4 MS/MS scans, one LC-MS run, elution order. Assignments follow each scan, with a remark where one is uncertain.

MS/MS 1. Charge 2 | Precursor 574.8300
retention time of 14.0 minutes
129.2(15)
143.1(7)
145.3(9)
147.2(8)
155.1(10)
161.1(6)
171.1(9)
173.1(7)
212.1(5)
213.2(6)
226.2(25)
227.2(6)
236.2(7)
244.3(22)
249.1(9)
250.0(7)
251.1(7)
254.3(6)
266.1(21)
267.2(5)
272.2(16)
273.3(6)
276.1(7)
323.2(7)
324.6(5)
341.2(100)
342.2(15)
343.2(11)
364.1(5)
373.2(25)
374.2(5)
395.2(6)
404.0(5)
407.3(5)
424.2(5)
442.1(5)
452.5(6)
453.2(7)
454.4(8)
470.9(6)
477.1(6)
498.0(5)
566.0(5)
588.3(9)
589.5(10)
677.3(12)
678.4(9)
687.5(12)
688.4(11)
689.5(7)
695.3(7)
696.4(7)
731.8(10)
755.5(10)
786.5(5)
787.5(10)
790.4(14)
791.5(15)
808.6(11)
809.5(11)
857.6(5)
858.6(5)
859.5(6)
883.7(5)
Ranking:
1. QHGELLPARK	0.80
2. HQQTVTIPPK	0.10
Neutral mass: 1147.645 Da
Peak labels (best match):
129.2 y1-H2O
147.2 y1
249.1 b2-NH3
266.1 b2
323.2 b3
424.2 a4
453.2 y4-H2O
454.4 y4-NH3
808.6 y7-H2O
809.5 y7-NH3

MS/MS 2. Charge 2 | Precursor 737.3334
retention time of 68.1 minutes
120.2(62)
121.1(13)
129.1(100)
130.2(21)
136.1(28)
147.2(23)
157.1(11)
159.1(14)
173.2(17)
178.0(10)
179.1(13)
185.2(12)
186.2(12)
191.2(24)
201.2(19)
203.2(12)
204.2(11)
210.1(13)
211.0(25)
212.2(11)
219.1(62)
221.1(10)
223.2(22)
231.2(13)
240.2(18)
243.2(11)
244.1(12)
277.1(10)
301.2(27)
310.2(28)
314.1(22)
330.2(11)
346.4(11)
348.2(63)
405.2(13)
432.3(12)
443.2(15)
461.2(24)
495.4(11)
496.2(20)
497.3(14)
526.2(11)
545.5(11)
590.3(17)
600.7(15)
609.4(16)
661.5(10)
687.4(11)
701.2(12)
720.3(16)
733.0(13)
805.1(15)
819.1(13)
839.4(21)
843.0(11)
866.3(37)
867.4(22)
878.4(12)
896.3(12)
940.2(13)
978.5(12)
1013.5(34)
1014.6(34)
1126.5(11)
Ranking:
1. MESIEKMESDFK	0.85
Bond coverage: 5 of 11; Protein: Gamma-tubulin complex component 5 (TUBGCP5, Q96RT8); Neutral mass: 1472.652 Da
Peak labels:
120.2 immonium F
129.1 y1-H2O
147.2 y1
243.2 b2-H2O
330.2 b3-H2O
348.2 b3
443.2 b4-H2O
461.2 b4
496.2 y4
590.3 b5
978.5 b8
1013.5 y8
1126.5 y9

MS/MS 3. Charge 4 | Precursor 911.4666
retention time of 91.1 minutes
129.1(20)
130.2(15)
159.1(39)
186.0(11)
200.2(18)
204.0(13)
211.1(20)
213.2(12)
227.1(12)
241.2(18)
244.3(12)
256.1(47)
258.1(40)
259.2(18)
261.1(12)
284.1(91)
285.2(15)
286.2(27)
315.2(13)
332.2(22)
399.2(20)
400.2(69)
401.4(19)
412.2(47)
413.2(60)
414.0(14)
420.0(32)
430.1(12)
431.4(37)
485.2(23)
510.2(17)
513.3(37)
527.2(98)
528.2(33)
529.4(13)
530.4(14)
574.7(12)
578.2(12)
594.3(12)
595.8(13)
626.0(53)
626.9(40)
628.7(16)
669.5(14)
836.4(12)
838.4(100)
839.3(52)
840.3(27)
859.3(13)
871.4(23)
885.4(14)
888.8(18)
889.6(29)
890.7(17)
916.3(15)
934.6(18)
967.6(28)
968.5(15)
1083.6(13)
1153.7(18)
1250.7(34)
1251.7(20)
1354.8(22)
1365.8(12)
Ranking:
1. WVNLPEESLLRPAYVVPWQDPWEPFYVAGGK	0.99
Bond coverage: 14 of 30; Protein: Beta-1,4-glucuronyltransferase 1 (B4GAT1, O43505); Neutral mass: 3641.837 Da
Peak labels:
129.1 y1-H2O
159.1 immonium W
244.3 y3-NH3
258.1 a2
261.1 y3
286.2 b2
315.2 y4-NH3
332.2 y4
400.2 b3
401.4 b3 M+1
420.0 y8^2
431.4 y5
513.3 b4
594.3 y6
626.0 y11^2
669.5 b11^2
838.4 y8
839.3 y8 M+1
859.3 y22^3
888.8 y15^2
967.6 y9
968.5 y9 M+1
1250.7 y11
1251.7 y11 M+1
1365.8 y12

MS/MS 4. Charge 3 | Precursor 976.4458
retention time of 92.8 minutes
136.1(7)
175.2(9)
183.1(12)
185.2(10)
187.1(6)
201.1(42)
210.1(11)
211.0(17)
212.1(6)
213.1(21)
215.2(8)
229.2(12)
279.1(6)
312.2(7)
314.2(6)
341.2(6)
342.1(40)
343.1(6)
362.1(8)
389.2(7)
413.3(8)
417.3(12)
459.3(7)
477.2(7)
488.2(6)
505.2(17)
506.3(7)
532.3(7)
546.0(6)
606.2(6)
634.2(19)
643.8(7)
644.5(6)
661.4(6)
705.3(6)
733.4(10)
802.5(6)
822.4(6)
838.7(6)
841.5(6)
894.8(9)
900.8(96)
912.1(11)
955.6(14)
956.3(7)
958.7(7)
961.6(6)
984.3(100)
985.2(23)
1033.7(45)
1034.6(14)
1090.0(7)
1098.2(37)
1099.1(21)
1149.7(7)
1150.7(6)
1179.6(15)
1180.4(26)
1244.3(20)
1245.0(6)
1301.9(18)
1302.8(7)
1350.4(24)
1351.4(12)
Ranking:
1. EVPDEYEVGSFMEEVRQELEDLER	0.99
Bond coverage: 15 of 23; Protein: Dickkopf-related protein 3 (DKK3, Q9UBP4); Neutral mass: 2926.316 Da
Peak labels:
136.1 immonium Y
175.2 y1
201.1 a2
211.0 b2-H2O
229.2 b2
413.3 a4
417.3 y3
532.3 y4
643.8 y10^2
661.4 y5
705.3 a6
733.4 b6
838.7 y13^2
900.8 y22^3
912.1 y14^2
955.6 y15^2
984.3 y16^2
1033.7 y17^2
1098.2 y18^2
1179.6 y19^2
1244.3 y20^2
1301.9 y21^2
1350.4 y22^2

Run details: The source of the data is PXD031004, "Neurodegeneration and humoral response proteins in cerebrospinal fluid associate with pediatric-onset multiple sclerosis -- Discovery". The sample under study is from Homo sapiens. Proteins were cut into peptides with trypsin. Run on Orbitrap Fusion. Fragment tolerance: 0.5 m/z.